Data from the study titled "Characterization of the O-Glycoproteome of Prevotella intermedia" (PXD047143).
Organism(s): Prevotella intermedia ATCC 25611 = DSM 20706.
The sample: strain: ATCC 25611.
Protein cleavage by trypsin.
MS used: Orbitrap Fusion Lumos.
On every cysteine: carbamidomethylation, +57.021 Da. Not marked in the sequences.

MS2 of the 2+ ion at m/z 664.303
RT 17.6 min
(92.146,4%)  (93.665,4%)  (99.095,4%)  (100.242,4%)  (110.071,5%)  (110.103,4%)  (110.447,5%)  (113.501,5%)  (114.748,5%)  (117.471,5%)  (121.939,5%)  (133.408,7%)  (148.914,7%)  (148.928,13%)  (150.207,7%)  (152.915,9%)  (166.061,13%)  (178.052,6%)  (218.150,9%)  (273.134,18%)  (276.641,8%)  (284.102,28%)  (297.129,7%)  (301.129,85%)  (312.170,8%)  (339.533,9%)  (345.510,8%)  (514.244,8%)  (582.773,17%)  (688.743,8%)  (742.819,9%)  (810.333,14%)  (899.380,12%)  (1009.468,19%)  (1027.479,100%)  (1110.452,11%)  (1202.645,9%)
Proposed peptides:
- YHPDRNPDDAK [good, 90%]
PTMs: none; Formula: C56H82N18O20; Calculated mass: 1326.5953 Da; Intensity explained: 55%; Backbone bonds with an ion: 4 of 10; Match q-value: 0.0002; Protein match: Chaperone protein DnaJ (dnaJ, A0AAJ3RG28); Residues: 32-42; Measured neutral mass: 1326.591 Da
Fragment ions:
| m/z | ion |
|---|---|
| 1027.479 | y9 |
| 301.129 | b2 |
| 1009.468 | y9-H2O |
| 273.134 | y5++ |
| 582.773 | y10++ |
| 1110.452 | b9 |
| 218.150 | y2 |
| 514.244 | y9++ |
| 110.071 | Imm-H |